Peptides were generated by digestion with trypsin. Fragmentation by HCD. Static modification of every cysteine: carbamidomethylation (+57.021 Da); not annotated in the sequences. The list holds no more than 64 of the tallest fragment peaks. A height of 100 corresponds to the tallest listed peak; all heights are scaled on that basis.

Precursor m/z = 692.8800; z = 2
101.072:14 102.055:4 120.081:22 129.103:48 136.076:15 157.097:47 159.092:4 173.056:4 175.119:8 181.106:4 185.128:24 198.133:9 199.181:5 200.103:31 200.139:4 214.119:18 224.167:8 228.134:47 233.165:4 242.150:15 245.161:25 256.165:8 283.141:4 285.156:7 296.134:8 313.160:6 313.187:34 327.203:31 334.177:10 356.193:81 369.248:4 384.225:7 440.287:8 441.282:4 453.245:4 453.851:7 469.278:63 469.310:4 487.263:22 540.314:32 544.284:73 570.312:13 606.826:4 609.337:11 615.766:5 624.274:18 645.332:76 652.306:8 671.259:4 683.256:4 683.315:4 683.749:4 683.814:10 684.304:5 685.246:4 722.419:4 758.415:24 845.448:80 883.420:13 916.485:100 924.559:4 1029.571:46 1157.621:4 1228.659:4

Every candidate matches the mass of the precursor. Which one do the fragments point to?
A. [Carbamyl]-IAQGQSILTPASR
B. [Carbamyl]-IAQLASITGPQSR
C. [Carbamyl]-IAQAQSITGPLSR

The answer is B.

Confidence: confident
Interpreted peaks: imm(Q) at 101.07; a1 at 129.10; b1 at 157.10; y1 at 175.12; LA internal at 185.13; AQ internal at 200.10; a2 at 200.14; b2 at 228.13; QL internal at 242.15; GPQ internal at 283.14; AQL internal at 313.19; b3 at 356.19; AQLA internal at 384.23; a4 at 441.28; b4 at 469.28; y4 at 487.26; b5 at 540.31; y5 at 544.28; y11-18^2 at 570.31; b6-18 at 609.34; y6 at 645.33; b7-18 at 722.42; y7 at 758.42; y8 at 845.45; y9 at 916.49; y10 at 1029.57; y11 at 1157.62; y12 at 1228.66